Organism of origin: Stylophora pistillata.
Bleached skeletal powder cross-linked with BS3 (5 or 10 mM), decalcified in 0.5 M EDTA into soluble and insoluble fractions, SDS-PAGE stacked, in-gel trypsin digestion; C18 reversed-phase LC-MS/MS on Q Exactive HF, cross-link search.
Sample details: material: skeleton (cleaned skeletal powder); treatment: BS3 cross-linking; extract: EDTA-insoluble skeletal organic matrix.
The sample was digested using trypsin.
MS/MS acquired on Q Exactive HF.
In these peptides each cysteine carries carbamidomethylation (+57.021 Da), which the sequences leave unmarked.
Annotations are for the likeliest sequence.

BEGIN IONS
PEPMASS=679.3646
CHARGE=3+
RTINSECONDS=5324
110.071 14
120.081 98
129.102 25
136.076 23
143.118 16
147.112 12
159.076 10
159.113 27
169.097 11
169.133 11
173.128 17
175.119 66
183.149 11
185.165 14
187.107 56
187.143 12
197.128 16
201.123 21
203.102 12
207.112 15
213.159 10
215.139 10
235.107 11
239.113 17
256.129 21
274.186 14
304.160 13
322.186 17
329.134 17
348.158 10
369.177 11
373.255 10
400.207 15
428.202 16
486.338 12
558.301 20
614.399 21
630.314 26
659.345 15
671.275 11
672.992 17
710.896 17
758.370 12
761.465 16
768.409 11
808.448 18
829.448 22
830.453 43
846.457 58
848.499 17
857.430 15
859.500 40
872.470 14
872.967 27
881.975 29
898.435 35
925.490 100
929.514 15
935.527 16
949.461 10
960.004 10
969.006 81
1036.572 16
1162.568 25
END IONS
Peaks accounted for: y1+ 175.119, y2+ 274.186, y3+ 373.255, y4+ 486.338, y5+ 614.399, y6+ 761.465, y7+ 848.499, y8+ 935.527, y9+ 1036.572, y12++ 710.896, y13++ 768.409, y15++ 846.457, y16++ 881.975, y17++ 925.490, y18++ 969.006, b2+ 187.107, y16-H2O++ 872.967, y18-H2O++ 960.004, b2-H2O+ 169.097, b3-H2O+ 256.129, a2+ 159.113, int. SA 159.076, int. VT-CO 173.128, int. LV-CO 185.165, int. VT 201.123, int. SF-CO 207.112, int. LV 213.159, int. SF 235.107, Imm-F 120.081
First choice: VSSAGVDREVTSSFQLVVR
Probability: 99%
Modified residues: none
Calculated monoisotopic mass: 2035.0698 Da
Mass error: +1.1 ppm
Matched intensity: 58%
Bond coverage: 15 of 18
Source protein: Hedgehog protein (FAT4, A0A2B4SLS5)
Position in protein: 2615-2633
Organism: Stylophora pistillata
Observed mass: 2035.072 Da